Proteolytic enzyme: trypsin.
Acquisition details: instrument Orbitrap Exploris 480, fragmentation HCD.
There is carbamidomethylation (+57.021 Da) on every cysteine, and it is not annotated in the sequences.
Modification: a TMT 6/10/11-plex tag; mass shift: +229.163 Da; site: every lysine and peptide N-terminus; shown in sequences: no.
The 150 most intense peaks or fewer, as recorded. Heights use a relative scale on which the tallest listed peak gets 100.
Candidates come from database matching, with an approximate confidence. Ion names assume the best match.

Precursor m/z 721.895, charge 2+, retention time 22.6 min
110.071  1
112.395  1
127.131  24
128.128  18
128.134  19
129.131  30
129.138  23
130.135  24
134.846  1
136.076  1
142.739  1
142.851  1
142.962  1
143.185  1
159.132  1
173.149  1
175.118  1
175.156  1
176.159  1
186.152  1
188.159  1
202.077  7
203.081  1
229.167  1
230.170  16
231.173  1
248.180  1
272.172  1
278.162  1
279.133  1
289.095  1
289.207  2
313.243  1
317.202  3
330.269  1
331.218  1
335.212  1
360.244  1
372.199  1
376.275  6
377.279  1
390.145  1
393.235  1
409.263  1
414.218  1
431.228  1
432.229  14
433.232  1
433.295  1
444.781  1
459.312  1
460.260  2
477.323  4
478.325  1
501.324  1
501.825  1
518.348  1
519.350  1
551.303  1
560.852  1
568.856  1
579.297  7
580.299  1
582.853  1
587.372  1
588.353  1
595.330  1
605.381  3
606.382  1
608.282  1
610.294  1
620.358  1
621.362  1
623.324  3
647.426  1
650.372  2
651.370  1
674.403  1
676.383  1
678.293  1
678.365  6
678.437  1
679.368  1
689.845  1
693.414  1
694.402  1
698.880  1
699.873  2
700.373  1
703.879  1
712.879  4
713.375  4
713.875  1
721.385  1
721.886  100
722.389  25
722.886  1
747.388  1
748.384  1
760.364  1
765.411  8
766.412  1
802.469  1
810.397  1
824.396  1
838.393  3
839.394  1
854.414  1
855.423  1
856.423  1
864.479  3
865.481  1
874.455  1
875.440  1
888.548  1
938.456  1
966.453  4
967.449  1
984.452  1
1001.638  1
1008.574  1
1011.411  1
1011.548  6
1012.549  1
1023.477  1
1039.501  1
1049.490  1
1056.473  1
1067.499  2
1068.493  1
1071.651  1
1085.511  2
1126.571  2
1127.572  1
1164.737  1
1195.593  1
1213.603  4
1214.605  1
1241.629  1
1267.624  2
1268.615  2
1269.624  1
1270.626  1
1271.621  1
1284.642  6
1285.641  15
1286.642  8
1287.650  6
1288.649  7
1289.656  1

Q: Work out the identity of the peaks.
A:
y1 376.275
y2 477.323
y3 605.381
y4 765.411
y5 864.479
y6 1011.548
y7 1126.571
b1 317.202
b2 432.229
b3 579.297
b4 678.365
b5 838.393
b6 966.453
b7 1067.499
y2-H2O 459.312
y3-H2O 587.372
y3-NH3 588.353
y4-NH3 748.384
b2-H2O 414.218
b7-H2O 1049.490
a1 289.207
a3 551.303
a4 650.372
a5 810.397
a6 938.456
a7 1039.501
precursor-H2O(2+) 712.879
precursor(2+) 721.886
internal CQ 289.095
internal CQT 390.145
tag ion 230.170
reporter ion 127.131
reporter ion 128.128
reporter ion 128.134
reporter ion 129.131
reporter ion 129.138
reporter ion 130.135
tag ion 13C 231.173
y1 13C 377.279
b2 13C 433.232
y2 13C 478.325
b3 13C 580.299
y3 13C 606.382
a4 13C 651.370
b4 13C 679.368
precursor-H2O(2+) 13C 713.375
precursor-H2O(2+) 13C2 713.875
precursor(2+) 13C 722.389
precursor(2+) 13C2 722.886
y4 13C 766.412
b5 13C 839.394
y5 13C 865.481
b6 13C 967.449
y6 13C 1012.549
y7 13C 1127.572

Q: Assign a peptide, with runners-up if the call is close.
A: {"SDFVCQTK": "90%"}

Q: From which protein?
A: MBL fold metallo-hydrolase (EG352_22195, A0AAD0Z0C4, Chryseobacterium indologenes), residues 460 to 467; number of other genes with the same peptide: 1.

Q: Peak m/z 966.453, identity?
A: The peak at m/z 966.453 is assigned to b6, which represents the first 6 residues (SDFVCQ), charge 1+.

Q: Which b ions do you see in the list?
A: b1, b2, b3, b4, b5, b6 and b7.

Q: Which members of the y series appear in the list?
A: y1, y2, y3, y4, y5, y6 and y7.